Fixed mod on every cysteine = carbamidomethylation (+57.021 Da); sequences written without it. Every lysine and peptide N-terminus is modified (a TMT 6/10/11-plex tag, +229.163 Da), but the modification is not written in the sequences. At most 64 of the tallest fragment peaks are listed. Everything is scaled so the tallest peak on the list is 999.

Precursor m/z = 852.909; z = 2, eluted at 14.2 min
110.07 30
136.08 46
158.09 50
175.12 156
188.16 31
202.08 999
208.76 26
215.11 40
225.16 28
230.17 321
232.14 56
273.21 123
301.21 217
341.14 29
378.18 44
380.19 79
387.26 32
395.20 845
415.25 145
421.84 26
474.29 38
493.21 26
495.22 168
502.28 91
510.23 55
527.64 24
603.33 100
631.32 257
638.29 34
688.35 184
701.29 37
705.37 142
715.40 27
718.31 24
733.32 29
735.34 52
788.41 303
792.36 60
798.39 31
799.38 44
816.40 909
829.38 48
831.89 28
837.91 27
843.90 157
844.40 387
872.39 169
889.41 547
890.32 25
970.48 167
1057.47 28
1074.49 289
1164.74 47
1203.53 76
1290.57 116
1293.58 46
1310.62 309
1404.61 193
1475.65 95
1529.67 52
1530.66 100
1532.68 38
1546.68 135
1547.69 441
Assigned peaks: imm Y (136.08), y1-NH3+ (158.09), y1+ (175.12), y2-NH3+ (215.11), tag ion (230.17), y2+ (232.14), a1+ (273.21), b1+ (301.21), internal-PQD (341.14), y3-NH3+ (378.18), internal-QPGP (380.19), a2+ (387.26), y3+ (395.20), b2+ (415.25), a3+ (474.29), y4-NH3+ (493.21), internal-PGPQD (495.22), b3+ (502.28), y4+ (510.23), a4+ (603.33), b4+ (631.32), y5+ (638.29), b5+ (688.35), y6-NH3+ (718.31), y6+ (735.34), a6+ (788.41), y7+ (792.36), b6-H2O+ (798.39), b6-NH3+ (799.38), b6+ (816.40), precursor-H2O++ (843.90), precursor-NH3++ (844.40), y8-NH3+ (872.39), y8+ (889.41), b8+ (970.48), y10-NH3+ (1057.47), y10+ (1074.49), y11+ (1203.53), y12+ (1290.57), b11-NH3+ (1293.58), b11+ (1310.62), y13+ (1404.61)
Plausible peptides:
  ANSEGQPGPQDYGR (0.99)
PTMs: only the fixed ones
Monoisotopic mass: 1703.8066 Da
Intensity explained: 74%
Order not shown by the fragments: none

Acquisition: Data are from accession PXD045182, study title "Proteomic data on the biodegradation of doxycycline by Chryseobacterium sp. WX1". organism=Chryseobacterium sp. P567. Experimental condition: strain: WX1; material: cells; time: 24 h; medium: doxycycline degradation medium. The digestion used trypsin. The instrument was Orbitrap Exploris 480, and the fragmentation method was HCD.